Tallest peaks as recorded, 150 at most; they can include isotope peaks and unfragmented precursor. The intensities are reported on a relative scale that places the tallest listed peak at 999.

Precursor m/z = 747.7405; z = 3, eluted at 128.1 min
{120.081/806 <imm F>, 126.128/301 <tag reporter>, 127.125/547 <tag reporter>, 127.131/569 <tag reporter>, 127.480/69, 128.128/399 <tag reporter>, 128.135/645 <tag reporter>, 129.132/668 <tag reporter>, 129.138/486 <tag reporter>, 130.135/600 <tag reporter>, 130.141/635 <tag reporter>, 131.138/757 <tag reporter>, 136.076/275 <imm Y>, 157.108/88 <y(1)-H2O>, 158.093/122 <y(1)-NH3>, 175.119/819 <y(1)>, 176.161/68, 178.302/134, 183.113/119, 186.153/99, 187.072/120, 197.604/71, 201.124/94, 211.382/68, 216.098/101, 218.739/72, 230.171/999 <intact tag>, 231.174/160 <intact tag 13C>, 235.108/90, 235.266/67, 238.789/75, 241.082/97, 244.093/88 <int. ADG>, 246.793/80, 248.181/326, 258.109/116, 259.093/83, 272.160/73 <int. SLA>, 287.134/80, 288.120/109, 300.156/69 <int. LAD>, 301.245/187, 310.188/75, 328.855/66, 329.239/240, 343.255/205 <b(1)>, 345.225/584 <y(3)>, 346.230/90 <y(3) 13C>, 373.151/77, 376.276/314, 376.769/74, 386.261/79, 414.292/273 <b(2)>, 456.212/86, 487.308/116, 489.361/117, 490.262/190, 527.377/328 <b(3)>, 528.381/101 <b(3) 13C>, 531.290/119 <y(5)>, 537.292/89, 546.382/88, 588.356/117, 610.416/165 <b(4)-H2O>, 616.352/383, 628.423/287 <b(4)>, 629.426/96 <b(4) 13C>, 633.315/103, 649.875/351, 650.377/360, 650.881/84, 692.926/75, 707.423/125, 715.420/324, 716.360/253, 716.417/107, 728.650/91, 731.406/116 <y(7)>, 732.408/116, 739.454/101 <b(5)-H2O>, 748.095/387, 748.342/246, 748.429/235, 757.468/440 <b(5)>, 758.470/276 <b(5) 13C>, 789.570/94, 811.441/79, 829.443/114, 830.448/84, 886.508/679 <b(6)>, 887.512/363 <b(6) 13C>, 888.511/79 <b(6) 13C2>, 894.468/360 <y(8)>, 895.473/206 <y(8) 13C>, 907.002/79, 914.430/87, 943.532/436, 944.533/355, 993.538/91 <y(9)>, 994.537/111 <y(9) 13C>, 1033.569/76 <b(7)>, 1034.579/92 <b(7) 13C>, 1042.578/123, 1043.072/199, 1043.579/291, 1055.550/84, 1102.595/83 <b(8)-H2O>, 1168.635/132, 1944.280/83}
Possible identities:
1. [+229.1629]-IALTEEFSQVYSLADGIR	99%
Modified residues: a TMT 6/10/11-plex tag on the N-terminus
Formula: C98[13C]4H162N23[15N]O32
Precursor mass error: +4.7 ppm
Matched intensity: 60%
Backbone bonds with an ion: 13 of 17
Protein: Zinc finger ZZ-type and EF-hand domain-containing protein 1 (Zzef1, Q5SSH7)
Residues: 1365-1382
Taxon: Mus musculus
Measured neutral mass: 2240.200 Da
Order taken from the database: S8-Q9, S12-L13, A14-D15, G16-I17
Probable co-eluting peptide: [+229.1629]-VTGEVLDILSRLPESVER, charge 3, m/z 747.76; its peaks: b(3) 487.308, y(4) 490.262, b(4) 616.352, b(5) 715.420, y(6) 716.360, y(7) 829.443, b(7) 943.532

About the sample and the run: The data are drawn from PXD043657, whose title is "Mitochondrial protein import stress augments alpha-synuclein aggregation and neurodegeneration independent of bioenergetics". The analysed material came from Mus musculus. Experimental condition: material: spinal cord, Triton X-100 insoluble fraction; extract: 0.5% Triton X-100 insoluble fraction. Cleaved with trypsin. For these measurements the instrument was Orbitrap Fusion Lumos.